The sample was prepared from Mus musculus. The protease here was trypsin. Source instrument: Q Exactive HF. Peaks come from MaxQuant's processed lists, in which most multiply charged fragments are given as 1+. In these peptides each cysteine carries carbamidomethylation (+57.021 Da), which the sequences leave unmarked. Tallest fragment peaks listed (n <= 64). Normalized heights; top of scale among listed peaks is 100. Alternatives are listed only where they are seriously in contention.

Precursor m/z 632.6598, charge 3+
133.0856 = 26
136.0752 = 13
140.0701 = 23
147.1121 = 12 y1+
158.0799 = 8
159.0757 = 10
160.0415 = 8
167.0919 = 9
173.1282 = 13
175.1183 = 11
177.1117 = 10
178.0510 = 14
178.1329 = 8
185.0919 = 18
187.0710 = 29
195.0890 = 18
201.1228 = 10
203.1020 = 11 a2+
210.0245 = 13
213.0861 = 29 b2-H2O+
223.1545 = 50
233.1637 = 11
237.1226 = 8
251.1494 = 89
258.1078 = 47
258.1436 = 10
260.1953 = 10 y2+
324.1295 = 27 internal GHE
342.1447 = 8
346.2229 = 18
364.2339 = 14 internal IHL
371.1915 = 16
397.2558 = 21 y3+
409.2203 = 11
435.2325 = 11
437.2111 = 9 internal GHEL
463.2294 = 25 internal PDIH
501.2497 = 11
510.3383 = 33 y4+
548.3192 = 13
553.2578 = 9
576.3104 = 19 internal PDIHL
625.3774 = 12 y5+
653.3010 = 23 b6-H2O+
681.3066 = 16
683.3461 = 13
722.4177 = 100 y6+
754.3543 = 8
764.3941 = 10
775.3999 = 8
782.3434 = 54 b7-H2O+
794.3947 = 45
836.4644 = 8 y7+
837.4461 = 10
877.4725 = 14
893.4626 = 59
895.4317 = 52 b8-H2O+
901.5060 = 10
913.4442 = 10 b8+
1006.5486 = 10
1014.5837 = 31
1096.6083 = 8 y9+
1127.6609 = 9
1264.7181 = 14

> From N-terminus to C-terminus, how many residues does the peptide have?
Its length is 16 residues.

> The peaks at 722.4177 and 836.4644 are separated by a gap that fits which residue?
For a gap of 114.0467, the match is asparagine (N), with residue mass 114.0429.

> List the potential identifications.
- ETFVGHELFNPDIHLK (99%)

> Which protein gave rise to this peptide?
Actin-like protein 7A (Actl7a, Q9QY84), residues 120 to 135.

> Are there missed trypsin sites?
The peptide contains none.